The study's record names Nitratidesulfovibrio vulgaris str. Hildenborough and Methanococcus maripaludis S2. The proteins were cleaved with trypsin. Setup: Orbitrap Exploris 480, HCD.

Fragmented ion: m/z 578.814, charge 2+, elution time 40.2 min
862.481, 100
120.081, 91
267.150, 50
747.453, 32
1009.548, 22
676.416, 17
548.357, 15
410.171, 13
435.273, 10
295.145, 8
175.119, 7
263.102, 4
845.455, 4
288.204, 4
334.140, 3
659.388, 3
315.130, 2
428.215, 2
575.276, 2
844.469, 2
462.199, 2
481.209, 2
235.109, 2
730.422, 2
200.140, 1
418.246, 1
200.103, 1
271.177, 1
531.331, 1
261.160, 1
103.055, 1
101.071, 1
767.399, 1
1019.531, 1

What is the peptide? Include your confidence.
FFDAQLFLR (prob. 99%)

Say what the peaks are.
175.119 is y1 +R, 288.204 is y2 +L, 435.273 is y3 +F, 548.357 is y4 +L, 676.416 is y5 +Q, 747.453 is y6 +A, 862.481 is y7 +D, 1009.548 is y8 +F, 295.145 is b2 +FF, 410.171 is b3 +D, 481.209 is b4 +A, 271.177 is y2-NH3, 418.246 is y3-NH3, 531.331 is y4-NH3, 659.388 is y5-NH3, 730.422 is y6-NH3, 844.469 is y7-H2O, 845.455 is y7-NH3, 267.150 is a2, 200.103 is int(AQ), 235.109 is int(FD-CO), 261.160 is int(LF), 263.102 is int(FD), 315.130 is int(DAQ), 334.140 is int(FDA), 428.215 is int(DAQL), 462.199 is int(FDAQ), 101.071 is immonium Q, 120.081 is immonium F

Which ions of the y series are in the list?
y1, y2, y3, y4, y5, y6, y7 and y8.

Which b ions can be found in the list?
b2, b3 and b4.

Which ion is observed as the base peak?
The peak at m/z 862.481 is y7: the last 7 residues (DAQLFLR), charge 1+.